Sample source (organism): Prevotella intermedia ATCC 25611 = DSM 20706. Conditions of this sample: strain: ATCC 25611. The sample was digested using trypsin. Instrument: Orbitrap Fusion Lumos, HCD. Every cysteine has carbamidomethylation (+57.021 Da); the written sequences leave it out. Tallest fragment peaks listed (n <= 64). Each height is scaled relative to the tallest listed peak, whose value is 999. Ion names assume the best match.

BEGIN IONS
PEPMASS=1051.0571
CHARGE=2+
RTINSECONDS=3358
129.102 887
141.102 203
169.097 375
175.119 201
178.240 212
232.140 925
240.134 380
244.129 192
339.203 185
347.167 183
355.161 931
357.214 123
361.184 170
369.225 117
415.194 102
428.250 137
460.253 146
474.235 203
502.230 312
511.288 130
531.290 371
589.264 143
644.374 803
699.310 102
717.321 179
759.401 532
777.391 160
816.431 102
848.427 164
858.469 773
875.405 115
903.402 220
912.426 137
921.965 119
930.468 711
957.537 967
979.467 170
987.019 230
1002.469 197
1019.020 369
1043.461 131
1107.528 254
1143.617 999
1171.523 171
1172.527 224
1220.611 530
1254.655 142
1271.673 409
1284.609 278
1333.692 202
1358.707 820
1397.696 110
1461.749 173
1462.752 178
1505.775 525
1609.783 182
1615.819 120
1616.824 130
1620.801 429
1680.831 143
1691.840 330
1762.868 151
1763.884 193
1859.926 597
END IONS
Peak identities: y(1) (175.12), y(2) (232.14), y(3) (347.17), y(4) (460.25), y(5) (531.29), y(6) (644.37), y(7) (759.40), y(8) (858.47), y(9) (957.54), y(10) (1143.62), y(11) (1271.67), y(12) (1358.71), y(13) (1505.78), y(14) (1620.80), y(15) (1691.84), y(16) (1762.87), y(17) (1859.93), y(17) 2+ (930.47), y(18) 2+ (987.02), y(11)-NH3 (1254.66), int PA-CO (141.10), int PA (169.10), int PAA (240.13), int PAAD (355.16), int PAADF (502.23), int PAADFS (589.26), y(16) isotope (1763.88)
Likeliest peptide: KIPAADFSQWVVDIALDGR (prob. 99%)
PTMs: none; Calculated monoisotopic mass: 2100.1004 Da; Mass error: -0.4 ppm; Intensity explained: 64%; Bonds covered: 18 of 18; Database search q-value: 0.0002; Measured neutral mass: 2100.100 Da
Probable co-eluting peptide: DKLAM(ox)QIIQMAGM(ox)YLGER (2+), giving b(2) (244.13), b(3) (357.21), y(3) (361.18), b(4) (428.25), b(7) (816.43), y(8) (912.43), y(9) (1043.46), y(10) (1171.52), y(11) (1284.61), y(12) (1397.70)